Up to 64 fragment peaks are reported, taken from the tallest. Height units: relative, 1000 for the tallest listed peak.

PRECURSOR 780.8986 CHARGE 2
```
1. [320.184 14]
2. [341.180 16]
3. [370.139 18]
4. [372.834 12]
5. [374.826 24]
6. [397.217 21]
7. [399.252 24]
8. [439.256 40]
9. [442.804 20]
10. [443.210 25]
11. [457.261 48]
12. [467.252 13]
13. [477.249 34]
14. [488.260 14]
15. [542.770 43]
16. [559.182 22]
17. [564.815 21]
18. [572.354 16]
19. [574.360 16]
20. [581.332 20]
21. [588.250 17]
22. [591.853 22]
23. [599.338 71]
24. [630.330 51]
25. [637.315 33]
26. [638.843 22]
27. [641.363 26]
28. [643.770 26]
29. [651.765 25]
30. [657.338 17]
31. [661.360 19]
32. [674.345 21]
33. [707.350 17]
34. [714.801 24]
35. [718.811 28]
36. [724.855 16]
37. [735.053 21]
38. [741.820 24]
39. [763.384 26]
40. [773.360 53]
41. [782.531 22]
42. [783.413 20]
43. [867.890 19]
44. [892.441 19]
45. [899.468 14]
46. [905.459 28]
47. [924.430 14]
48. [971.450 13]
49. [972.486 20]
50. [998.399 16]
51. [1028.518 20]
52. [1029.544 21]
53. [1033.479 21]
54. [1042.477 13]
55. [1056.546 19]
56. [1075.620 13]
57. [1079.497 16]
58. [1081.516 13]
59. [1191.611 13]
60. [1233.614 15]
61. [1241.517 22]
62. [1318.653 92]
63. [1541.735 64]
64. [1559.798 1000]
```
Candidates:
1. LEK[+86.0368]AENEALAMQK: about even, 40%
Precursor neutral mass: 1559.783 Da
Peak identities:
b(3)-H2O 439.256
b(3) 457.261
y(4) 477.249
b(9)++ 542.770
b(5) 657.338
y(6) 661.360
b(8) 971.450
y(9) 1033.479
y(11) 1318.653

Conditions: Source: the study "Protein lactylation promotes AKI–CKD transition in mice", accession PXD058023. The sample was prepared from Mus musculus. Sample details: material: kidney. For digestion, trypsin was used. The instrument was timsTOF Pro. The software merged each recognised isotope cluster into one peak at charge 1.